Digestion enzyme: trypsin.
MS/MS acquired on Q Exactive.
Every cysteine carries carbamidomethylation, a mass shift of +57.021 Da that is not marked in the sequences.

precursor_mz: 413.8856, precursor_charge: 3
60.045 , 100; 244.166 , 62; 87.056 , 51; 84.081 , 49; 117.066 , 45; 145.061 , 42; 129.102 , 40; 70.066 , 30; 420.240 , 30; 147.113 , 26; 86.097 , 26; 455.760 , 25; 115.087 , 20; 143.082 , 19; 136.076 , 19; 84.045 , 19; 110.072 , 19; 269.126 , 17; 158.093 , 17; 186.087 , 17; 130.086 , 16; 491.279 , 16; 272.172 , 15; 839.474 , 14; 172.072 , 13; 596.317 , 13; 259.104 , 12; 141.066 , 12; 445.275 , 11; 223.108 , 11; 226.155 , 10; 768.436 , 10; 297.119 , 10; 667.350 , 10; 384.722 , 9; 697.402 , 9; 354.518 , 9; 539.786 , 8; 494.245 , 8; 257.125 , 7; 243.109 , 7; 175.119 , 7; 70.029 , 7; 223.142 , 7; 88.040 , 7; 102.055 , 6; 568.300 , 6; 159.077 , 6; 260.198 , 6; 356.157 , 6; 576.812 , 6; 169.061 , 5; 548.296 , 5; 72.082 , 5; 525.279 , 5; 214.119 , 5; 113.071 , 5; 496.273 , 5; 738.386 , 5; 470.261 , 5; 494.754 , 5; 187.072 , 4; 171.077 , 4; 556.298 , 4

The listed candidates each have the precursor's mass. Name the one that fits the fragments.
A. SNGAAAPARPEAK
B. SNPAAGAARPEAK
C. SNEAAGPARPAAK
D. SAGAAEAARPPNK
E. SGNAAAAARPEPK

Candidate E.

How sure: very strong
Annotated peaks:
mz,ion
147.11,y(1)
244.17,y(2)
470.26,y(4)
697.40,y(6)
768.44,y(7)
384.72,y(7)^2+
839.47,y(8)
420.24,y(8)^2+
455.76,y(9)^2+
491.28,y(10)^2+
548.30,y(11)^2+
576.81,y(12)^2+
145.06,b(2)
259.10,b(3)
129.10,y(1)-H2O
130.09,y(1)-NH3
226.16,y(2)-H2O
539.79,y(11)-NH3^2+
568.30,y(12)-NH3^2+
60.05,a(1)
117.07,a(2)
115.09,int. AA-CO
143.08,int. AA
158.09,int. NA-CO
172.07,int. GN
186.09,int. NA
214.12,int. AAA
243.11,int. GNA
257.13,int. NAA
70.07,immonium P
84.05,immonium E-H2O
84.08,immonium K-NH3
87.06,immonium N
102.06,immonium E